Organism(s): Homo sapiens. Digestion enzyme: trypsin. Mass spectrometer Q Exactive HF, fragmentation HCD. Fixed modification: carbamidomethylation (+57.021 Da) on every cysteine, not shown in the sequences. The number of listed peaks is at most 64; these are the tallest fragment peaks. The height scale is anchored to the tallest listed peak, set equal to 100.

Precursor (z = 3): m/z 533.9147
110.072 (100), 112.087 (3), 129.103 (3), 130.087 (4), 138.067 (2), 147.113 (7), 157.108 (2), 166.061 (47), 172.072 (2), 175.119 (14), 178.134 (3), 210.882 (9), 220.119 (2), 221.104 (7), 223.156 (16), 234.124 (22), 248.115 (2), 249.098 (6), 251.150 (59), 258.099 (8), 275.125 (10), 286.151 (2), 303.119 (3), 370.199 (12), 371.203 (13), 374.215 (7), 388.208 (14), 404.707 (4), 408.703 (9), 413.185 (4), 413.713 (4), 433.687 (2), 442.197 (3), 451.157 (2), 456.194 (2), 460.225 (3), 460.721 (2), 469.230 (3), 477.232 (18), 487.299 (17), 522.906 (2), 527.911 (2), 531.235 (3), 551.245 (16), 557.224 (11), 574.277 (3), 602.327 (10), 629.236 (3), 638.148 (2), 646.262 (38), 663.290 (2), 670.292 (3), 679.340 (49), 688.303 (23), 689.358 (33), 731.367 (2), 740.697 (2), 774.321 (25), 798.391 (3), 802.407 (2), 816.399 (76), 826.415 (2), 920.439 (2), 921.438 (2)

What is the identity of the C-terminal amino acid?
Residue: arginine (R).

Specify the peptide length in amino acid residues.
Peptide length = 13 residues.

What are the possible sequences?
RVDCDQHSDIAQR
Confidence: secure

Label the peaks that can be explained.
110.07: immonium H
112.09: immonium R-NH3
157.11: y1-H2O+
175.12: y1+
286.15: y2-NH3+
371.20: b3+
374.22: y3+
404.71: y7-H2O++
413.71: y7++
456.19: b7++
469.23: y8-NH3++
487.30: y4+
527.91: parent-H2O+++
531.24: b4+
557.22: b9++
602.33: y5+
629.24: b5-NH3+
646.26: b5+
689.36: y6+
774.32: b6+
826.42: y7+

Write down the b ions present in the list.
b3, b4, b5, b6, b7 and b9.

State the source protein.
Endoplasmic reticulum resident protein 44 (ERP44, Q9BS26), residues 89 to 101.

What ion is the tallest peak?
At m/z 110.072: immonium H, corresponding to the immonium ion of histidine.

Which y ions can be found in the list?
y1, y3, y4, y5, y6 and y7.